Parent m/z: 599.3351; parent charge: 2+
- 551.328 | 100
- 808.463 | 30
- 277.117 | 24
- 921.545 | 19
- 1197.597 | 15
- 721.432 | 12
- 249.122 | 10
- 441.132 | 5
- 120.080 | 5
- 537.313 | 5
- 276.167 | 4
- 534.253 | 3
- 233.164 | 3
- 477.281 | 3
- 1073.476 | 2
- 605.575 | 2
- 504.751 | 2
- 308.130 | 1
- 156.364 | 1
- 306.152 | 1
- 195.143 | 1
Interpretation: FEIQLYKTR (confidence 90%)
Monoisotopic mass: 1196.6554 Da; Precursor mass error: +0.2 ppm; Matched intensity: 37%; Bond coverage: 3 of 8; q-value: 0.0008; Order not fixed by the main ion series: F1-E2, Q4-K7, T8-R9
What each peak is: immonium F at 120.080 | a2 at 249.122 | y2 at 276.167 | b2 at 277.117 | y6 at 808.463 | y7 at 921.545

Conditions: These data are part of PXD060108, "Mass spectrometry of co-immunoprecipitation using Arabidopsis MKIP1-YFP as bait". Biological source: Arabidopsis thaliana. Conditions of this sample: strain: Col-0; extract: anti-YFP co-immunoprecipitate. Enzyme: trypsin. These spectra were measured on Q Exactive. The software merged each recognised isotope cluster into one peak at charge 1.